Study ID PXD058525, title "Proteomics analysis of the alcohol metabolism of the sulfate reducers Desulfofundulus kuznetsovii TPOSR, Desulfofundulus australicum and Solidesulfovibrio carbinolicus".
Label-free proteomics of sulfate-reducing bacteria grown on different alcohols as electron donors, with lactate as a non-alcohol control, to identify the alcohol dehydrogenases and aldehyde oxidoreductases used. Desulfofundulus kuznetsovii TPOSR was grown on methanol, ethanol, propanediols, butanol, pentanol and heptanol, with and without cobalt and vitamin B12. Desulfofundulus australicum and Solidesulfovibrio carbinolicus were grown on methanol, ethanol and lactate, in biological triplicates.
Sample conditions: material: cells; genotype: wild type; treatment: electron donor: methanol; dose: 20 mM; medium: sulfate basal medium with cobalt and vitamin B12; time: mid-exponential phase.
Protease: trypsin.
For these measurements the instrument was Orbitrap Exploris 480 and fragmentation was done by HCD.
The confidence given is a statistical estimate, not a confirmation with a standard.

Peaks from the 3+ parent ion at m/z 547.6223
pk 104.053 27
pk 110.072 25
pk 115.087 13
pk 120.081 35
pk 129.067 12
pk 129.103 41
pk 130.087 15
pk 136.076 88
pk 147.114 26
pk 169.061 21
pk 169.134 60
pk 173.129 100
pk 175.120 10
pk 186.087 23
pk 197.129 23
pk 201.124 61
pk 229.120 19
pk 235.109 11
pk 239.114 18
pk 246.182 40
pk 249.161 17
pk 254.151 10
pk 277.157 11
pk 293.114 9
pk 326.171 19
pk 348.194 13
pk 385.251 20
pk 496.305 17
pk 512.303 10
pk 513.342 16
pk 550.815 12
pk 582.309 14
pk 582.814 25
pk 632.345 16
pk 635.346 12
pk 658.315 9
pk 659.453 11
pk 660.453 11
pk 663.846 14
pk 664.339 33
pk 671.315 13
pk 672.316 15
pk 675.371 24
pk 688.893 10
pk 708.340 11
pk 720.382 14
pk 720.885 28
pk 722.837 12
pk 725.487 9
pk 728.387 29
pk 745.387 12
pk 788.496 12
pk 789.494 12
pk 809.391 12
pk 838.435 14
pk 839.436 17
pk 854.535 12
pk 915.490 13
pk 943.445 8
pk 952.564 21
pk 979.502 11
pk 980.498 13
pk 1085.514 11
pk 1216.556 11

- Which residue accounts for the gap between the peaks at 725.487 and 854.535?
  The gap equals 129.048 and corresponds to glutamate (E), which has a residue mass of 129.043.

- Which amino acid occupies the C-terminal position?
  Residue: leucine or isoleucine (L/I).

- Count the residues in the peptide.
  Residues: 14.

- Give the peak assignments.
  385.251 → y4
513.342 → y5
725.487 → y7
854.535 → y8
496.305 → y9++
635.346 → y11++
728.387 → y12++
186.087 → b2
169.061 → b2-NH3
254.151 → int(PGV)
110.072 → immonium H
136.076 → immonium Y

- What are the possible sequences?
  1. GQWDYHEIVKPGVL (near certain, 99%)